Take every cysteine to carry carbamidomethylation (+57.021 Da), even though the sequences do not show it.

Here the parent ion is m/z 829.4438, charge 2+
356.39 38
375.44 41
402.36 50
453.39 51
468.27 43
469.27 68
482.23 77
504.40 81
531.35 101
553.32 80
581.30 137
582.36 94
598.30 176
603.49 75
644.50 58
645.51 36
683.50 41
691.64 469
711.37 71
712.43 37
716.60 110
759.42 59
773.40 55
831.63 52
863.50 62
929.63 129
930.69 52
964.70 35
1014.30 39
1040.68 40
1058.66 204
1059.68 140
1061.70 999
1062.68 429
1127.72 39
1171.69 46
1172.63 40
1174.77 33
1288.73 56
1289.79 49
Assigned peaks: b3-H2O at 356.39; y3 at 402.36; b4-H2O at 469.27; y4 at 531.35; y5 at 644.50; y12²⁺ at 691.64; b6-H2O at 711.37; y6 at 773.40; y8 at 929.63; y8 13C at 930.69; y9-H2O at 1040.68; y9 at 1058.66; y9 13C at 1059.68; b10 at 1127.72; y10 at 1171.69; y10 13C at 1172.63
Plausible peptides:
- EFPLIEVGELELNR - confident, 99%
Molecular formula: C75H120N18O24; Monoisotopic mass: 1656.8723 Da; Precursor mass error: +0.5 ppm; Intensity explained: 36%; Bonds covered: 8 of 13; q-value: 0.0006

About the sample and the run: Cleaved with trypsin. Which instrument? LTQ Orbitrap Velos. The fragment scans are low resolution (about ±0.5 m/z).